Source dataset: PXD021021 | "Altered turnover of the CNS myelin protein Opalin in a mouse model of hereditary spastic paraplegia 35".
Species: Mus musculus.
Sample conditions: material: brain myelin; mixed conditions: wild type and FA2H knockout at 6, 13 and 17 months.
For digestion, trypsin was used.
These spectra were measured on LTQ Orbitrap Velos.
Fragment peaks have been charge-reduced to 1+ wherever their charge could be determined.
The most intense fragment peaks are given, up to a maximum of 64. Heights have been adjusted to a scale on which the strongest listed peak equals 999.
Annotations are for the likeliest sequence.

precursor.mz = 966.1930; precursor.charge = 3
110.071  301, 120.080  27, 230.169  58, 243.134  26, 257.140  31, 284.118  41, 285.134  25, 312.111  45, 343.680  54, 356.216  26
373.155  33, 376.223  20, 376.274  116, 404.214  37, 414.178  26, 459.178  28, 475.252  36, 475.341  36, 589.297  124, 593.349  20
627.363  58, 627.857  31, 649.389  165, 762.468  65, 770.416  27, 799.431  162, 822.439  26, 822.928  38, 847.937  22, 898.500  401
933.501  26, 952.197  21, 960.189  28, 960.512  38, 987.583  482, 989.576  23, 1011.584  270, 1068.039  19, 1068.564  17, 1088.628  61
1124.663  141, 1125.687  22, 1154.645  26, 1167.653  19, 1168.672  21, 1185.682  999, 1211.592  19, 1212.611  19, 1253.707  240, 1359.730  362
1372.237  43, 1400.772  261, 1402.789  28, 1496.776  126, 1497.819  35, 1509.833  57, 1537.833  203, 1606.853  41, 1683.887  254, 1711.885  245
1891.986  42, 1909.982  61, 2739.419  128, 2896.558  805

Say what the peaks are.
376.274 y1 +K[+229.1629], 475.341 y2 +V, 649.389 y3 +C[+71.0371], 762.468 y4 +I, 987.583 y6 +PQ, 1088.628 y7 +T, 1185.682 y8 +P, 593.349 y8^2, 1359.730 y9 +C[+71.0371], 1496.776 y10 +H, 822.439 y11^2 +F, 1154.645 y17^2, 404.214 b1 +[+229.1629]-C[+71.0371], 475.252 b2 +A, 589.297 b3 +N, 799.431 b5 +PL, 898.500 b6 +V, 1011.584 b7 +L, 1124.663 b8 +L, 1253.707 b9 +E, 1400.772 b10 +F, 1537.833 b11 +H, 1711.885 b12 +C[+71.0371], 1909.982 b14 +PT, 1068.039 b16^2 +PQ, 847.937 b12-17^2, 1891.986 b14-18, 376.223 a1, 1509.833 a11, 1683.887 a12, 960.189 parent-18^3, 960.512 parent-17^3, 2896.558 parent, 243.134 LE internal, 257.140 FH-28 internal, 284.118 HC[+71.0371]-28 internal, 285.134 FH internal, 312.111 HC[+71.0371] internal, 356.216 LLE internal, 373.155 C[+71.0371]PT internal, 414.178 EFH internal, 459.178 FHC[+71.0371] internal, 110.071 immonium H, 120.080 immonium F, 230.169 cleaved tag

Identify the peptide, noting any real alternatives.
{"[+229.1629]-C[+71.0371]ANPLVLLEFHC[+71.0371]PTPQIC[+71.0371]VK[+229.1629]": 0.99}

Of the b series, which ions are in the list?
b1, b2, b3, b5, b6, b7, b8, b9, b10, b11, b12, b14 and b16.

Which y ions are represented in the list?
y1, y2, y3, y4, y6, y7, y8, y9, y10, y11 and y17.

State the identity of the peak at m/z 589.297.
mz=589.297; ion=b3; description=the first 3 residues (CAN), charge 1+